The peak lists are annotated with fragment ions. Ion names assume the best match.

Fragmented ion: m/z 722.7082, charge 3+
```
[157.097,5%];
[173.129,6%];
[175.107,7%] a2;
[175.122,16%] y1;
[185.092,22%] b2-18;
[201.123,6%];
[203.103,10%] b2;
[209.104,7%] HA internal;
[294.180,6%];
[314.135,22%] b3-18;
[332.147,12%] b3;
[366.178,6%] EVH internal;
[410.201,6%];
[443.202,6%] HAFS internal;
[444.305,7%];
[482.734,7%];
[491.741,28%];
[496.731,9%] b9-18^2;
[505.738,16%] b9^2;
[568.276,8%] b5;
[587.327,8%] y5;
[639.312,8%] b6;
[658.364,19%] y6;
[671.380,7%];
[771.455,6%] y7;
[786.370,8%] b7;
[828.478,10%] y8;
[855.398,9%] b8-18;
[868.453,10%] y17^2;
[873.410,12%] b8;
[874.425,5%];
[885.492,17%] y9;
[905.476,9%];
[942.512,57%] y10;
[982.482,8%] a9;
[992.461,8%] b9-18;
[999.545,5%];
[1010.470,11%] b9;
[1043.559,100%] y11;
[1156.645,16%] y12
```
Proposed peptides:
* TTEVHAFSHITGGGLANNLAR [99%]
Molecular formula: C93H148N30O30
Calculated monoisotopic mass: 2165.0978 Da
Precursor error: +2.3 ppm
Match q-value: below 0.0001
Order not fixed by the main ion series: N17-A20

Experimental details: The specimen is from Streptomyces peucetius subsp. caesius. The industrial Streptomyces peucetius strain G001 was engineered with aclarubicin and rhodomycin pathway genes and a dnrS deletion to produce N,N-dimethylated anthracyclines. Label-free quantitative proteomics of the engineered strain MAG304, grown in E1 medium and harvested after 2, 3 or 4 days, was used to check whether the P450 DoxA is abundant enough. Enzyme: trypsin. These are HCD spectra acquired on Q Exactive HF.